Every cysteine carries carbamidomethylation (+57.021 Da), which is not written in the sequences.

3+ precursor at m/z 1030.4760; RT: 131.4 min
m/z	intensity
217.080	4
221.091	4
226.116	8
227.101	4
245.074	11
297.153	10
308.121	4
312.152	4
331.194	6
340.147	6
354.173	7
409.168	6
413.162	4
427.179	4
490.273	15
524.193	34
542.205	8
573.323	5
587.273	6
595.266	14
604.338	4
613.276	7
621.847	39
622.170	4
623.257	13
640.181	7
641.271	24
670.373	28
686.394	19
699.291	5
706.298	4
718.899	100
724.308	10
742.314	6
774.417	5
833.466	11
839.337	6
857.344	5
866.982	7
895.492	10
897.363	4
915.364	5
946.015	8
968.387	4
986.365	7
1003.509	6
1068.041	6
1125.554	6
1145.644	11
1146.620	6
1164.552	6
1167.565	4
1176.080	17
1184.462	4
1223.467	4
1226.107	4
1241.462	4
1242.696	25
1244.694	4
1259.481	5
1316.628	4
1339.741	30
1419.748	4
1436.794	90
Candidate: EDLS[Phospho]DVTDEDTGPAQPPPPSKFPVPAFR
Confidence: 99%
Competing matches: nothing close
Mods: phosphorylation on S4
Molecular formula: C134H202N33O49P
Calculated mass: 3088.4067 Da
Precursor mass error: -0.2 ppm
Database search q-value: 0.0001
Source protein: Rab-like protein 6 (Rabl6, A6JT87)
Position in protein: 596-623
Taxon: Rattus norvegicus
Precursor neutral mass: 3088.406 Da
Order not shown by the fragments: E1-D2, L3-D5, P13-Q15, P19-K21, P23-V24, P25-R28
Fragment matches: 490.273 y4; 686.394 y6; 833.466 y7; 1145.644 y10; 573.323 y10^2; 1242.696 y11; 621.847 y11^2; 1339.741 y12; 670.373 y12^2; 1436.794 y13; 718.899 y13^2; 866.982 y16^2; 895.492 y17^2; 946.015 y18^2; 1003.509 y19^2; 1068.041 y20^2; 1125.554 y21^2; 1176.080 y22^2; 245.074 b2; 640.181 b5; 1419.748 y13-17; 774.417 y14-17^2; 1167.565 y22-17^2; 340.147 b3-18; 427.179 b4-98; 542.205 b5-98; 622.170 b5-18; 641.271 b6-98; 742.314 b7-98; 857.344 b8-98; 1259.481 b12-98; 217.080 a2; 226.116 internal-QP; 297.153 internal-PAQ; 354.173 internal-GPAQ; 604.338 internal-PPPPSK

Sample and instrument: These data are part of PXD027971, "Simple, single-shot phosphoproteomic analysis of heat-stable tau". Organisms in this study: Macaca mulatta and Rattus norvegicus. Enzyme used for proteolysis: trypsin. Tandem mass spectra were obtained on Q Exactive.